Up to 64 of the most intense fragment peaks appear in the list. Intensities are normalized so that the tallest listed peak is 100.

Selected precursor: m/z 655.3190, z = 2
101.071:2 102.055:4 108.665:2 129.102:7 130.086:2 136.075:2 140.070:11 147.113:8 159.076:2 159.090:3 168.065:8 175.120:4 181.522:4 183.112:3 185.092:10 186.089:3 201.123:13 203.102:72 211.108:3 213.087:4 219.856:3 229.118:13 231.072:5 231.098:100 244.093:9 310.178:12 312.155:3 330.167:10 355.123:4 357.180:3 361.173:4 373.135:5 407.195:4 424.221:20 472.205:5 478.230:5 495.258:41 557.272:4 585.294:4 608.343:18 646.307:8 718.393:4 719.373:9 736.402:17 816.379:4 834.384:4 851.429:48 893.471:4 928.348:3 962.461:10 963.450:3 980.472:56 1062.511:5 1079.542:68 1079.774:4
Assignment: TEVEDQIANYK
Est. probability: 0.99
Not ruled out: none found
Modified residues: none | Molecular formula: C56H88N14O22 | Cleavages seen: 9 of 10 | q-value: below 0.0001 | Protein: Uncharacterized protein (TGME49_231410, A0A125YYF7) | Species: Toxoplasma gondii | Order not shown by the fragments: T1-E2
What each peak is: b2 at 231.098, a2 at 203.102, y9 at 1079.542, y8 at 980.472, y7 at 851.429, y4 at 495.258, y3 at 424.221, y5 at 608.343, y6 at 736.402, int(EV-CO) at 201.123, int(EV) at 229.118, y2 at 310.178, y8-H2O at 962.461, b3 at 330.167, y6-NH3 at 719.373, int(DQ) at 244.093, y1 at 147.113, y1-H2O at 129.102, y4-NH3 at 478.230, y9-NH3 at 1062.511, int(VEDQ) at 472.205, int(EDQ) at 373.135, b2-H2O at 213.087, y3-NH3 at 407.195, immonium E at 102.055, y8-NH3 at 963.450, int(EV-H2O) at 211.108, b3-H2O at 312.155, int(DQI) at 357.180, int(AN) at 186.089, immonium Y at 136.075, immonium Q at 101.071, y1-NH3 at 130.086

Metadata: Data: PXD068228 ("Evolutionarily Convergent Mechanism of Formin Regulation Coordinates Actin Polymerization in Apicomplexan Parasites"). Species of origin: Toxoplasma gondii ME49. The sample: strain: ME49; extract: in-gel tryptic digest. Enzyme: trypsin. These spectra were measured on Orbitrap Eclipse.